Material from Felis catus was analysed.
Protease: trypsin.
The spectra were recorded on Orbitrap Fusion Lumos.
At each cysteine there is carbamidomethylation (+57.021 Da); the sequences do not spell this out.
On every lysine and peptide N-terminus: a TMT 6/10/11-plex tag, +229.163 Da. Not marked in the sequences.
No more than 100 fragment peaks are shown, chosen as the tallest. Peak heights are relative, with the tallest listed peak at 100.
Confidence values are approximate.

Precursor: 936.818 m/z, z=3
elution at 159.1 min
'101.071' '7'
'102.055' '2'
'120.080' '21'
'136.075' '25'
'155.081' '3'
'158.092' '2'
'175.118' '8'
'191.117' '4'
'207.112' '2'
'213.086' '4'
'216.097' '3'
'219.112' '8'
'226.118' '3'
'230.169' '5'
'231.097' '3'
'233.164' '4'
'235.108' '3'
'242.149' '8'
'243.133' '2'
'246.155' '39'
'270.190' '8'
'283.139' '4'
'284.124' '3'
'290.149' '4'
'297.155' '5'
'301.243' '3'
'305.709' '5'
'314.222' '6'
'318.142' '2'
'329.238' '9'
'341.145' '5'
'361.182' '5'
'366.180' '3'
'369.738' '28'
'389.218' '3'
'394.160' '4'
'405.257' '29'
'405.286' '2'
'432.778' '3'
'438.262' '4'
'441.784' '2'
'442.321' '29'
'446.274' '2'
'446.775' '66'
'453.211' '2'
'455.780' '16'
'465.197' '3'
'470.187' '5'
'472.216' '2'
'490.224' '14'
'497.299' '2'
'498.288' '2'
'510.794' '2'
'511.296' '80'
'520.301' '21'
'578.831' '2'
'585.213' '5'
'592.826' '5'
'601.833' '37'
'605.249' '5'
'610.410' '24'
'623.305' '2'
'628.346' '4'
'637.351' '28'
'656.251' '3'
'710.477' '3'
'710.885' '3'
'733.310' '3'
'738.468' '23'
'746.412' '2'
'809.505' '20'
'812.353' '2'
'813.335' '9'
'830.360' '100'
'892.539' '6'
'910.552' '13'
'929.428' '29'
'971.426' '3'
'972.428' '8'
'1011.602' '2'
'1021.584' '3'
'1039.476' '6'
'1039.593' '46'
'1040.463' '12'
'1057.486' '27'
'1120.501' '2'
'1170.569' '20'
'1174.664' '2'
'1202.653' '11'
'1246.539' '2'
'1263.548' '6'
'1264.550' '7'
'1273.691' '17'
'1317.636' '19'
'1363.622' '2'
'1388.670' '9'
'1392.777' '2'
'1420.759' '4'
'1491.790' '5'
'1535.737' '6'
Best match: VLPAQATEYAFAFIQVPQDEDAR (confidence 0.99)
Modifications: only the fixed ones
Elemental formula: C125[13C]4H195N30[15N]O39
Monoisotopic mass: 2807.4333 Da
Explained intensity: 62%
Cleavages seen: 21 of 22
Protein match: Staphylococcal nuclease domain-containing protein (SND1, A0ABI7WSD9)
Residues: 788-810
Organism: Felis catus
Measured neutral mass: 2807.432 Da
Order taken from the database: P3-A4
Fragment annotation: 175.118 = y1 | 246.155 = y2 | 361.182 = y3 | 490.224 = y4 | 605.249 = y5 | 733.310 = y6 | 830.360 = y7 | 929.428 = y8 | 1057.486 = y9 | 1170.569 = y10 | 1317.636 = y11 | 1388.670 = y12 | 1535.737 = y13 | 329.238 = b1 | 442.321 = b2 | 610.410 = b4 | 738.468 = b5 | 809.505 = b6 | 910.552 = b7 | 1039.593 = b8 | 1202.653 = b9 | 1273.691 = b10 | 1420.759 = b11 | 1491.790 = b12 | 158.092 = y1-NH3 | 472.216 = y4-H2O | 812.353 = y7-H2O | 813.335 = y7-NH3 | 1039.476 = y9-H2O | 1040.463 = y9-NH3 | 892.539 = b7-H2O | 1021.584 = b8-H2O | 301.243 = a1 | 710.477 = a5 | 1011.602 = a8 | 1174.664 = a9 | 191.117 = int. AF-CO | 207.112 = int. YA-CO | 213.086 = int. TE-H2O | 219.112 = int. AF | 226.118 = int. PQ | 231.097 = int. TE | 235.108 = int. YA | 242.149 = int. IQ | 290.149 = int. AFA | 297.155 = int. PAQ | 341.145 = int. PQD | 366.180 = int. FAF | 389.218 = int. FIQ | 394.160 = int. TEY | 453.211 = int. YAFA | 465.197 = int. ATEY | 470.187 = int. PQDE | 585.213 = int. PQDED | 656.251 = int. PQDEDA | 101.071 = imm. Q | 102.055 = imm. E | 120.080 = imm. F | 136.075 = imm. Y | 230.169 = cleaved tag